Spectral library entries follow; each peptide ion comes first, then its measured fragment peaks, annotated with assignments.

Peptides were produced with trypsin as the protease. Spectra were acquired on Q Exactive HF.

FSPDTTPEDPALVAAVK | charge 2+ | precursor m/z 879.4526
110.071 ... 3; 120.080 ... 13 [imm. F]; 129.102 ... 13 [y1-H2O]; 130.085 ... 6 [y1-NH3]; 136.075 ... 5
147.112 ... 11 [y1]; 157.097 ... 3; 159.091 ... 7; 162.091 ... 3; 173.092 ... 3
175.119 ... 7; 183.149 ... 5; 185.091 ... 14; 192.068 ... 4; 200.139 ... 3
201.122 ... 4; 207.112 ... 8 [a2]; 210.024 ... 3; 211.144 ... 3; 213.086 ... 45
217.082 ... 4; 224.040 ... 14; 227.102 ... 3; 230.112 ... 5; 235.106 ... 8 [b2]
242.149 ... 3 [int VAA]; 246.181 ... 7 [y2]; 270.108 ... 3; 282.180 ... 5 [int PAL]; 286.139 ... 3
296.123 ... 29 [int PDT-H2O]; 300.117 ... 8 [int SPD]; 314.133 ... 34 [int PDT]; 317.218 ... 6 [y3]; 325.186 ... 4
329.191 ... 3; 331.162 ... 3; 342.127 ... 11 [int PED]; 353.144 ... 8; 355.198 ... 3
370.164 ... 3; 371.154 ... 9; 379.159 ... 15; 381.250 ... 9 [int PALV]; 383.153 ... 7
387.186 ... 4; 388.254 ... 15 [y4]; 397.169 ... 24; 401.167 ... 4 [int SPDT]; 415.182 ... 18 [int PDTT]
443.183 ... 3; 452.283 ... 5 [int PALVA]; 466.189 ... 4; 484.202 ... 6; 487.323 ... 11 [y5]
502.219 ... 4; 510.215 ... 6 [int PEDPA]; 512.219 ... 3; 523.322 ... 9 [int PALVAA]; 530.222 ... 3 [b5-H2O]
555.313 ... 13 [y11^2+]; 598.832 ... 3; 599.331 ... 6; 600.405 ... 4 [y6]; 605.835 ... 4 [y12^2+]
613.260 ... 7; 622.392 ... 5; 623.298 ... 9 [int PEDPAL]; 625.320 ... 3; 631.268 ... 9 [b6-H2O]
638.349 ... 6; 649.278 ... 4 [b6]; 722.369 ... 11; 731.376 ... 3; 744.385 ... 3
744.888 ... 4; 753.397 ... 6 [y15-H2O^2+]; 756.298 ... 5; 759.393 ... 7; 762.399 ... 10 [y15^2+]
763.384 ... 3; 768.495 ... 44 [y8]; 793.403 ... 7; 820.417 ... 3; 861.429 ... 4
864.444 ... 10; 883.526 ... 8 [y9]; 884.516 ... 4; 963.507 ... 7; 986.513 ... 3
987.516 ... 4; 1005.500 ... 3; 1012.573 ... 5 [y10]; 1037.473 ... 3; 1109.616 ... 100 [y11]
1210.665 ... 13 [y12]; 1274.647 ... 8; 1311.725 ... 8 [y13]; 1312.708 ... 5; 1426.719 ... 4
Confidence: 0.99

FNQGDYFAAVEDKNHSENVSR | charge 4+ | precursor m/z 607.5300
101.071 ... 9 [imm. Q]; 103.054 ... 4; 110.072 ... 6 [imm. H]; 120.071 ... 6; 120.080 ... 100 [imm. F]
129.102 ... 14; 134.993 ... 4; 136.075 ... 28 [imm. Y]; 143.118 ... 8 [int AV-CO]; 169.097 ... 4
171.112 ... 4 [int AV]; 173.128 ... 24; 175.119 ... 11 [y1]; 186.123 ... 10; 191.117 ... 4 [int FA-CO]
192.068 ... 25; 194.064 ... 5; 201.123 ... 18 [int VE-CO]; 206.029 ... 5; 207.013 ... 8
209.541 ... 7; 209.566 ... 14; 215.138 ... 4; 217.097 ... 9; 217.133 ... 5
219.112 ... 4 [int FA]; 221.083 ... 4; 224.040 ... 14; 226.118 ... 4; 229.118 ... 14 [int VE]
231.113 ... 4; 239.094 ... 7; 243.109 ... 4 [int NQ]; 245.091 ... 7 [b2-NH3]; 245.127 ... 5 [y2-NH3]
249.123 ... 4; 258.143 ... 22; 262.118 ... 7 [b2]; 262.149 ... 4 [y2]; 279.084 ... 6
283.143 ... 5; 299.061 ... 5; 300.842 ... 4; 311.173 ... 4; 316.167 ... 5
343.232 ... 8; 353.218 ... 4; 367.205 ... 3; 371.229 ... 7; 373.152 ... 9 [b3-NH3]
391.057 ... 8; 399.052 ... 4; 401.051 ... 5; 414.246 ... 5; 447.153 ... 3
458.235 ... 11 [y4-NH3]; 471.724 ... 5 [y8^2+]; 471.892 ... 3 [y12^3+]; 475.261 ... 8 [y4]; 527.255 ... 4 [y9-NH3^2+]
535.769 ... 7 [y9^2+]; 568.272 ... 4 [y15^3+]; 589.304 ... 11; 593.282 ... 7 [y10^2+]; 600.312 ... 11
602.331 ... 4; 604.299 ... 4 [y5]; 648.798 ... 12 [y11-H2O^2+]; 657.804 ... 19 [y11^2+]; 666.352 ... 8
671.350 ... 11; 688.371 ... 6; 691.339 ... 15 [y6]; 698.823 ... 7 [y12-NH3^2+]; 707.335 ... 22 [y12^2+]
707.845 ... 13; 716.991 ... 5; 717.335 ... 4; 725.279 ... 4 [b6]; 733.393 ... 16
734.853 ... 4; 742.855 ... 22 [y13^2+]; 745.391 ... 34; 769.368 ... 5 [y14-H2O^2+]; 769.859 ... 4 [y14-NH3^2+]
778.373 ... 26 [y14^2+]; 818.409 ... 10; 828.387 ... 14 [y7]; 832.423 ... 7; 844.461 ... 36
851.903 ... 8 [y15^2+]; 915.460 ... 7; 918.509 ... 5; 942.429 ... 10 [y8]; 957.542 ... 3
974.422 ... 5; 986.496 ... 5; 1014.569 ... 24; 1019.456 ... 4 [y18^2+]; 1314.583 ... 5 [y11]
Confidence: 0.99

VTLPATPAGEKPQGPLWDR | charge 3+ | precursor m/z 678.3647
101.071 ... 15 [imm. Q]; 105.066 ... 6; 110.071 ... 17; 120.080 ... 24; 128.107 ... 5
129.066 ... 6; 129.102 ... 41; 130.065 ... 26; 132.080 ... 9; 136.075 ... 11
141.102 ... 19; 147.112 ... 12; 157.062 ... 6; 157.076 ... 6; 158.060 ... 13
159.091 ... 56 [imm. W]; 169.096 ... 47; 171.148 ... 11; 173.091 ... 8; 173.128 ... 15 [a2]
175.086 ... 45; 175.118 ... 40 [y1]; 178.053 ... 6; 183.113 ... 39 [b2-H2O]; 183.148 ... 9
187.143 ... 5; 191.118 ... 13; 192.068 ... 8; 201.122 ... 25 [b2]; 202.082 ... 7
208.071 ... 8; 215.138 ... 14; 216.097 ... 8; 219.111 ... 8; 224.040 ... 42
226.117 ... 10 [int PAG]; 229.001 ... 9; 241.135 ... 6; 252.133 ... 12 [int PAT-H2O]; 253.129 ... 7
256.144 ... 10; 258.158 ... 10; 262.150 ... 9; 270.144 ... 33 [int PAT]; 272.170 ... 44
274.154 ... 10; 284.140 ... 6; 296.193 ... 23 [b3-H2O]; 300.826 ... 9; 334.140 ... 11
355.159 ... 17 [int PAGE]; 483.253 ... 15 [int EKPQ]; 484.254 ... 20; 511.929 ... 14; 517.933 ... 8
548.798 ... 5 [y9^2+]; 549.300 ... 6 [y9^2+ iso1]; 567.959 ... 7; 568.292 ... 17; 573.957 ... 13 [y16^3+]
641.818 ... 7 [y11^2+]; 642.330 ... 8; 661.315 ... 7; 664.341 ... 16; 674.331 ... 5
716.859 ... 7 [y13-H2O^2+]; 725.872 ... 100 [y13^2+]; 727.365 ... 7; 731.346 ... 8; 740.345 ... 6
743.377 ... 8 [y6]; 744.363 ... 7; 750.020 ... 6; 754.369 ... 8; 767.391 ... 8 [y14-H2O^2+]
776.393 ... 33 [y14^2+]; 777.386 ... 11; 781.377 ... 7; 803.414 ... 6; 811.906 ... 14 [y15^2+]
834.402 ... 10; 851.431 ... 8 [y16-H2O^2+]; 860.441 ... 78 [y16^2+]; 917.471 ... 6; 918.948 ... 6
932.931 ... 6; 966.477 ... 5; 968.488 ... 65 [y8]; 968.956 ... 6; 970.470 ... 7
982.446 ... 10; 1039.495 ... 7; 1042.419 ... 6; 1047.485 ... 8; 1096.560 ... 9
1139.554 ... 7; 1146.543 ... 6; 1282.643 ... 9 [y11]; 1353.658 ... 6; 1450.712 ... 15
Confidence: 0.99